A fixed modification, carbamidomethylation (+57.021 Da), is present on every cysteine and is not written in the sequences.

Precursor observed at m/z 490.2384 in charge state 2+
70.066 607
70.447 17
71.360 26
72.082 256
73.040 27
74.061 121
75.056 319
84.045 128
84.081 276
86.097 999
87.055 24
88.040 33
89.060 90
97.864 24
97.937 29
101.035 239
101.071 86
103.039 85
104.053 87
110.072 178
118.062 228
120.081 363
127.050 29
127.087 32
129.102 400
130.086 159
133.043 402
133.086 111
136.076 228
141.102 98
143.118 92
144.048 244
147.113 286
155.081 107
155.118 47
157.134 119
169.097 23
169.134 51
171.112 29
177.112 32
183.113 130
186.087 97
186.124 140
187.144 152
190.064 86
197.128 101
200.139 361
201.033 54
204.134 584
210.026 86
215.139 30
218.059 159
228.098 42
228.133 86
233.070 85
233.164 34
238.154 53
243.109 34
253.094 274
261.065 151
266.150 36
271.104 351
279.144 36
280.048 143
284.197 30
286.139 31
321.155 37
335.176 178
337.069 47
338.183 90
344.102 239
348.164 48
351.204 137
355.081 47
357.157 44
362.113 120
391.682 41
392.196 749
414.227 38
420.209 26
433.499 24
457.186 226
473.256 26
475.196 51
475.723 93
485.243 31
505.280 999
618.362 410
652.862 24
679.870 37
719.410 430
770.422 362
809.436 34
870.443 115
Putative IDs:
1) [Carbamyl]-GCTILGMGK (90%)
Modified residues: carbamylation on the N-terminus; Chemical formula: C39H70N12O13S2; Error: -0.4 ppm; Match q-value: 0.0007; Neutral mass: 978.462 Da; Residues whose order the peaks leave open: none
Peak annotations: 147.113 y1; 204.134 y2; 335.176 y3; 392.196 y4; 505.280 y5; 618.362 y6; 719.410 y7; 101.035 b1; 261.065 b2; 362.113 b3; 475.196 b4; 129.102 y1-H2O; 130.086 y1-NH3; 186.124 y2-H2O; 351.204 y7-H2O 2+; 344.102 b3-H2O; 457.186 b4-H2O; 73.040 a1; 233.070 a2; 143.118 int. LG-CO; 171.112 int. LG; 187.144 int. TI-CO; 197.128 int. TI-H2O; 215.139 int. TI; 284.197 int. ILG; 74.061 imm(T); 84.081 imm(K-NH3); 86.097 imm(L/I); 104.053 imm(M); 133.043 imm(C(cam))

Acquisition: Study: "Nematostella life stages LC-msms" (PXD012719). Sampled organism(s): Nematostella vectensis. Enzyme used for proteolysis: trypsin. Measured on Q Exactive. These are deconvoluted peaks, so an ion of higher charge, the precursor included, can appear at its 1+ m/z.